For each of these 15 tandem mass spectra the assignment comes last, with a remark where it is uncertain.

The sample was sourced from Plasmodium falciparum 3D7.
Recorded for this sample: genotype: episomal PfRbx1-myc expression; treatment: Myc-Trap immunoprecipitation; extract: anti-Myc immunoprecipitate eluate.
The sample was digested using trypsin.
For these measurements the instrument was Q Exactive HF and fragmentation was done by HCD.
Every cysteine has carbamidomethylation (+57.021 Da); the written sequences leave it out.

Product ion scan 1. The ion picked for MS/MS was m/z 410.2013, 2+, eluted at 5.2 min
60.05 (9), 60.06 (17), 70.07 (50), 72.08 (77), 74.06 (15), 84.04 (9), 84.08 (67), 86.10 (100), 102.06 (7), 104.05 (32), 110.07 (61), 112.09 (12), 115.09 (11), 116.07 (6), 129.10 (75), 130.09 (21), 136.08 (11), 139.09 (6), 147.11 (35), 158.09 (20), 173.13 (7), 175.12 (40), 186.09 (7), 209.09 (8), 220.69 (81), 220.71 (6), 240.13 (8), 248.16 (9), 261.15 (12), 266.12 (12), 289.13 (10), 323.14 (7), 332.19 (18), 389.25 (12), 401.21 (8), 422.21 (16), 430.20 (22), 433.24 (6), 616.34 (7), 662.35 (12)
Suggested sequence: unknown

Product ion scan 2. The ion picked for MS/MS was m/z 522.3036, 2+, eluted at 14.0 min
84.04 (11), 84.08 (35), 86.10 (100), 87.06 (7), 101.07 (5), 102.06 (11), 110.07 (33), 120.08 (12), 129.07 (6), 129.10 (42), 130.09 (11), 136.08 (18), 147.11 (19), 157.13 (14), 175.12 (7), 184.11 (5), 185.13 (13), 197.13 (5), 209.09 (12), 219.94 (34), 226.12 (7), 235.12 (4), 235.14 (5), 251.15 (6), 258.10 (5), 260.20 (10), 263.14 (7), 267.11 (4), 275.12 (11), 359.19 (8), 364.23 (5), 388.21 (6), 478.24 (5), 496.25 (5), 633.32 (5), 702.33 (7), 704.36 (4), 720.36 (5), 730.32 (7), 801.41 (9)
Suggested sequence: LAIIHHPDK
Conf.: 90%
Species: Plasmodium falciparum
Interpreted peaks: 86.10 (imm. L/I) | 129.10 (y1-H2O+) | 84.08 (imm. K-NH3) | 110.07 (imm. H) | 147.11 (y1+) | 157.13 (a2+) | 185.13 (b2+) | 130.09 (y1-NH3+) | 275.12 (int. HH) | 359.19 (y3+) | 388.21 (int. IHH) | 251.15 (int. IH) | 496.25 (y4+) | 478.24 (y4-H2O+) | 364.23 (int. IIH) | 633.32 (y5+) | 235.12 (int. HP)

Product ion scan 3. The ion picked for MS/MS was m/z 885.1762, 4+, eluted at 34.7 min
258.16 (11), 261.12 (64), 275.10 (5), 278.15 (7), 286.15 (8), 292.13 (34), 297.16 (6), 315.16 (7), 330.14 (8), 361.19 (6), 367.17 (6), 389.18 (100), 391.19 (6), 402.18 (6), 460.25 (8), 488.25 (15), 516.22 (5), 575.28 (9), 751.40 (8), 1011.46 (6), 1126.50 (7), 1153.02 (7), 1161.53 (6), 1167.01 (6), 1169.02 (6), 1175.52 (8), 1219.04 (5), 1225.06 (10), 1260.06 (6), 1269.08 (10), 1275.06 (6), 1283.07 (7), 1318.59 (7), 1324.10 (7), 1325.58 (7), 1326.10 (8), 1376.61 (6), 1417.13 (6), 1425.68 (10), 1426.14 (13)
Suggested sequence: no reliable match

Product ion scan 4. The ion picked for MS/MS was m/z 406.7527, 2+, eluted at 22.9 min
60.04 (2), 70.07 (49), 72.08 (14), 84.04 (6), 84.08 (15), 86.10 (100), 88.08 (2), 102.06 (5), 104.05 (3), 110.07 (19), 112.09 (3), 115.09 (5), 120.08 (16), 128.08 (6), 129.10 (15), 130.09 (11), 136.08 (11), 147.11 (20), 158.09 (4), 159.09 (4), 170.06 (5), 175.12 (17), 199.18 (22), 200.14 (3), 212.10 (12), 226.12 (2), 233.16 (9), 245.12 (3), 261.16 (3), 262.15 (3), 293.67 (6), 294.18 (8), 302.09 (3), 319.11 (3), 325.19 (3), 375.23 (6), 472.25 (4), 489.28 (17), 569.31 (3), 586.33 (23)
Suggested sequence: LLPNLSR
Conf.: 90%
Species: Plasmodium falciparum
Interpreted peaks: 86.10 (imm. L/I) | 70.07 (imm. P) | 586.33 (y5+) | 199.18 (a2+) | 489.28 (y4+) | 175.12 (y1+) | 212.10 (int. PN) | 293.67 (y5++) | 375.23 (y3+) | 158.09 (y1-NH3+) | 472.25 (y4-NH3+) | 112.09 (imm. R-NH3) | 262.15 (y2+) | 245.12 (y2-NH3+) | 325.19 (int. LPN) | 569.31 (y5-NH3+) | 60.04 (imm. S)

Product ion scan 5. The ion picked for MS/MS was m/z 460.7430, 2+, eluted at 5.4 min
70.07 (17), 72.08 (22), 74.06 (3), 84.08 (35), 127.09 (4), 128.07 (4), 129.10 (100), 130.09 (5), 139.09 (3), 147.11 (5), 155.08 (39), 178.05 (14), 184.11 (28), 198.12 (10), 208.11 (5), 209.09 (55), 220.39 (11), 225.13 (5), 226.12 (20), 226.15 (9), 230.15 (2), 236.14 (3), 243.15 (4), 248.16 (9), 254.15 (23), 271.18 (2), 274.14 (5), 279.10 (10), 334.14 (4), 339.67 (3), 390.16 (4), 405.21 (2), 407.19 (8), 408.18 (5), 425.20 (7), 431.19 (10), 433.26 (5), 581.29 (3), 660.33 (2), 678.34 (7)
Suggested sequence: KNDSSKNK
Conf.: 45%
Interpreted peaks: 129.10 (y1-H2O+) | 84.08 (imm. K-NH3) | 226.12 (b2-NH3+) | 678.34 (y6+) | 147.11 (y1+) | 130.09 (y1-NH3+) | 225.13 (b2-H2O+) | 243.15 (b2+) | 339.67 (y6++) | 660.33 (b6+)

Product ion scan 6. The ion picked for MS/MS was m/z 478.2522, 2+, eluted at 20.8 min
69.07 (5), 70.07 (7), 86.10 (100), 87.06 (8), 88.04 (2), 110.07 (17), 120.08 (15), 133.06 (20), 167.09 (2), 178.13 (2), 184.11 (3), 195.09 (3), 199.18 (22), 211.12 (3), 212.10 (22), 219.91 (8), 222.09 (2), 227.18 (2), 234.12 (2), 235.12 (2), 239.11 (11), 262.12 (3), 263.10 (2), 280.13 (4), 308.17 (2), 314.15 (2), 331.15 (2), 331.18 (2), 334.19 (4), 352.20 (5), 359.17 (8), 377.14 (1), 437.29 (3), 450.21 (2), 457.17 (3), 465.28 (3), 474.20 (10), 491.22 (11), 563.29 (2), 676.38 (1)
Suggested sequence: unidentified

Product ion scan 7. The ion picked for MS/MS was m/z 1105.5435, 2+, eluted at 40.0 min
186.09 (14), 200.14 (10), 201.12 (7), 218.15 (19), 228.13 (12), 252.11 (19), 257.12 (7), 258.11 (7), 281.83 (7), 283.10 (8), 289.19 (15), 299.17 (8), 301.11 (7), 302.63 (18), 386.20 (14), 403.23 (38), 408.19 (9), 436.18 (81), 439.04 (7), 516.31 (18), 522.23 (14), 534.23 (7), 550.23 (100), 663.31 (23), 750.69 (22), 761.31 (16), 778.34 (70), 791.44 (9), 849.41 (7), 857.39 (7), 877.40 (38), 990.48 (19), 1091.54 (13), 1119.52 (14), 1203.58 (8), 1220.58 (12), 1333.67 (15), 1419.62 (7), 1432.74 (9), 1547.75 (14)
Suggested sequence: not identified

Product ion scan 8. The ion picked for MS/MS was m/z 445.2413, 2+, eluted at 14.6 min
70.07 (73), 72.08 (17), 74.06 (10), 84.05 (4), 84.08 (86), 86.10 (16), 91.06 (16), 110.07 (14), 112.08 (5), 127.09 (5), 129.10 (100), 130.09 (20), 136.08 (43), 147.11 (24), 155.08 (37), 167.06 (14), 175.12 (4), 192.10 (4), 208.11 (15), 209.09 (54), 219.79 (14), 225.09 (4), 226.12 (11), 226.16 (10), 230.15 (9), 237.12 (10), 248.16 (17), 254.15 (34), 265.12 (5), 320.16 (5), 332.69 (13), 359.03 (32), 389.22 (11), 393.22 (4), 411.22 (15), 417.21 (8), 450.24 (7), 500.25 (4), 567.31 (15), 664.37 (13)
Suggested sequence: unidentified

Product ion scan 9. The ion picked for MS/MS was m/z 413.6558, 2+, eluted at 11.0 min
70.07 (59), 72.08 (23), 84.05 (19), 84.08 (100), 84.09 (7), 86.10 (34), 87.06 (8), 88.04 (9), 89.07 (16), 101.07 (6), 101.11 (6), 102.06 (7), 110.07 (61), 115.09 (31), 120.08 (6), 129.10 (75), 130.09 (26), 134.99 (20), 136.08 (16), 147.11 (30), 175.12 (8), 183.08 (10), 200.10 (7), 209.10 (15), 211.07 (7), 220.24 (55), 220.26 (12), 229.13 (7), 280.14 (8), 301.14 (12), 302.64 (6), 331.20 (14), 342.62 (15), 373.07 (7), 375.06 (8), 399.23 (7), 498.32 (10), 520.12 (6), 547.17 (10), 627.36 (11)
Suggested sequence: no peptide assigned

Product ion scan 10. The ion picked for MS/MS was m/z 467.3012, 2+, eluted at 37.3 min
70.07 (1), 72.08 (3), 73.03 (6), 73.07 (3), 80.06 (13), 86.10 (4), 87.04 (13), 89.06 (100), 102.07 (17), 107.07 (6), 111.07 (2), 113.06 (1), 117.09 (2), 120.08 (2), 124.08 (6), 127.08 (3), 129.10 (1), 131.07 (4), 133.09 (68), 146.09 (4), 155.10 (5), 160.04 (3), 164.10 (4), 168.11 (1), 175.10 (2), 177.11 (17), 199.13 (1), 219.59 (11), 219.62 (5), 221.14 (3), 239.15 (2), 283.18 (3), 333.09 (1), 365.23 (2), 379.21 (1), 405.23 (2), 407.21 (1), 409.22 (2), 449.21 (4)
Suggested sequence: not identified

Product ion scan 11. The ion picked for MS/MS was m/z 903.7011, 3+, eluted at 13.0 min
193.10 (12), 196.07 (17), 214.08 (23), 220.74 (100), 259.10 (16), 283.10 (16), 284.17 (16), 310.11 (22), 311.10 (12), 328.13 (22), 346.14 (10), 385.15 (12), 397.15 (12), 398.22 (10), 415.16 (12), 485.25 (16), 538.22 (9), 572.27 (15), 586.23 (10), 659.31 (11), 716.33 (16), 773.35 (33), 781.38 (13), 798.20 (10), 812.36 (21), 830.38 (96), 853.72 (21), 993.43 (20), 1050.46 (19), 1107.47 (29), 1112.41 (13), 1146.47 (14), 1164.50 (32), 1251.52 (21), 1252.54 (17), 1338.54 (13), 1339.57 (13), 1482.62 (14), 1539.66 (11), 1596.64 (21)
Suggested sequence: no peptide assigned

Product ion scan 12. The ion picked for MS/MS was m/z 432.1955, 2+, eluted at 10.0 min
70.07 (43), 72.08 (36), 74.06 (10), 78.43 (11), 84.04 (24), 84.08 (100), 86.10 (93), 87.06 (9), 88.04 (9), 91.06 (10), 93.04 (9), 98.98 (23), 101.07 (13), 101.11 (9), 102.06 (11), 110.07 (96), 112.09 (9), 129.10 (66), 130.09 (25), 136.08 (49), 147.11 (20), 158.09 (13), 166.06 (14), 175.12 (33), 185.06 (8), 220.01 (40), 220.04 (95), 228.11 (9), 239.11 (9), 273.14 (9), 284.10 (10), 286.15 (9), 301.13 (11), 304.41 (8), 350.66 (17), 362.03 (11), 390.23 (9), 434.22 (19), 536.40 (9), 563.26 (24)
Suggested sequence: YHEMGAR
Conf.: 75%
Interpreted peaks: 110.07 (imm. H) | 136.08 (imm. Y) | 175.12 (y1+) | 563.26 (y5+) | 84.04 (imm. E-H2O) | 434.22 (y4+) | 350.66 (y6++) | 158.09 (y1-NH3+) | 301.13 (b2+) | 102.06 (imm. E) | 273.14 (a2+) | 112.09 (imm. R-NH3) | 286.15 (y3-NH3+)

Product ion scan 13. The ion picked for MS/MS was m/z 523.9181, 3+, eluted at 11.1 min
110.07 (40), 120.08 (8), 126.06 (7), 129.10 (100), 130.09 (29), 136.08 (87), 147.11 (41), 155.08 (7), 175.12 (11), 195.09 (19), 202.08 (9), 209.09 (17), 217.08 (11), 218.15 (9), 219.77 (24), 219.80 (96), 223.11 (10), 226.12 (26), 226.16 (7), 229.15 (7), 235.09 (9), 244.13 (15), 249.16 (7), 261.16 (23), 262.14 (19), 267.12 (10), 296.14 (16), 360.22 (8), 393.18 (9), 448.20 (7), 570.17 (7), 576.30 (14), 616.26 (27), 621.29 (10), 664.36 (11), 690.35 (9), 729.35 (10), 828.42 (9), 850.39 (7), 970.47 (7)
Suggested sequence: KKDEESYNSEVNK
Conf.: 95%
Species: Plasmodium falciparum
Interpreted peaks: 129.10 (b2++) | 136.08 (imm. Y) | 147.11 (y1+) | 130.09 (y1-NH3+) | 261.16 (y2+) | 244.13 (y2-NH3+) | 576.30 (y5+) | 217.08 (int. ES) | 202.08 (int. NS) | 690.35 (y6+) | 360.22 (y3+)

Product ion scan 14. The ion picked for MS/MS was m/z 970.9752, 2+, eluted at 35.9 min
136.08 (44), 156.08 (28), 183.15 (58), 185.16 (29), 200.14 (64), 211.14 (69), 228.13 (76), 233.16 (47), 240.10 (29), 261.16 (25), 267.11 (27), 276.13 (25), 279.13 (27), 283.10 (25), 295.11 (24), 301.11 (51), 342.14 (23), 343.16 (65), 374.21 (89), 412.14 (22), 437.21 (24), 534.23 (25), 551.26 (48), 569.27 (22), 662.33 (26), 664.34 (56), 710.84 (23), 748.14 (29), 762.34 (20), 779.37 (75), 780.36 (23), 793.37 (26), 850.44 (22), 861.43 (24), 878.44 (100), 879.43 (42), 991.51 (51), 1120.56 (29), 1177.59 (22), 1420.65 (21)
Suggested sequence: unknown

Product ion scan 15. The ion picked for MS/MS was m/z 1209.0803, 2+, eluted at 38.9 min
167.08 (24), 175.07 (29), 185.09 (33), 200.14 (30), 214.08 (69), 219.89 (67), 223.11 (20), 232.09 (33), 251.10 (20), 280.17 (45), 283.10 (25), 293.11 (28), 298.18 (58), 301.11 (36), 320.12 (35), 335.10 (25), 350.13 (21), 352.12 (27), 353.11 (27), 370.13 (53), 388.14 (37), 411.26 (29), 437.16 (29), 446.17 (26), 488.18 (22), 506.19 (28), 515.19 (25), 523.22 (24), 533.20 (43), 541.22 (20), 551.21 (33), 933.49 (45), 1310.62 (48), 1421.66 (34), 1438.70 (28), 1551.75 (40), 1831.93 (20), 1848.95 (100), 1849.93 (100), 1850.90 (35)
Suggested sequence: not identified